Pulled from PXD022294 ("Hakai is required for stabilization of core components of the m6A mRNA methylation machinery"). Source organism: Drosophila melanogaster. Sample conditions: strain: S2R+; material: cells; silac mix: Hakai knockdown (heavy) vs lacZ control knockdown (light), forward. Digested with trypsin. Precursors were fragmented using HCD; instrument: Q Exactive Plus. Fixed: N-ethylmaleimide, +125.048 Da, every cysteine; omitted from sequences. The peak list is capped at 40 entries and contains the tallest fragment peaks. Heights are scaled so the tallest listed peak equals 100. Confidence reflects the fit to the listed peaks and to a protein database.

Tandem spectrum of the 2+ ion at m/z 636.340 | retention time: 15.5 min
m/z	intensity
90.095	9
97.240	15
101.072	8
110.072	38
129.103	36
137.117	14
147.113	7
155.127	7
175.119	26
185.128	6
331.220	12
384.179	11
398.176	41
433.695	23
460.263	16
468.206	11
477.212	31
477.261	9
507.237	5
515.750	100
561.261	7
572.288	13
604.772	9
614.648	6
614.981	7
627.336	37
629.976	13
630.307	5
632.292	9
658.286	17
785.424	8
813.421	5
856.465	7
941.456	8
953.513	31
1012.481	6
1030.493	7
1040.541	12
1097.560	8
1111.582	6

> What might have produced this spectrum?
KLPEAGTDERR, firm, 99%

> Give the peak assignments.
- y9(2+), 515.750
- precursor-H2O(2+), 627.336
- y1, 175.119
- y3, 460.263
- y10(2+), 572.288
- y2, 331.220
- b10, 1097.560
- b9, 941.456
- y9, 1030.493
- y9-H2O, 1012.481
- y9-NH3(2+), 507.237

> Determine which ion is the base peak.
At m/z 515.750 the ion is y9(2+), which denotes the last 9 residues (PEAGTDERR), charge 2+.

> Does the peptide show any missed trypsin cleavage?
Missed cleavages: 2; C-terminal to K1 and R10.

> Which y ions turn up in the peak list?
y1, y2, y3, y9 and y10.

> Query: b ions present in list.
b9 and b10.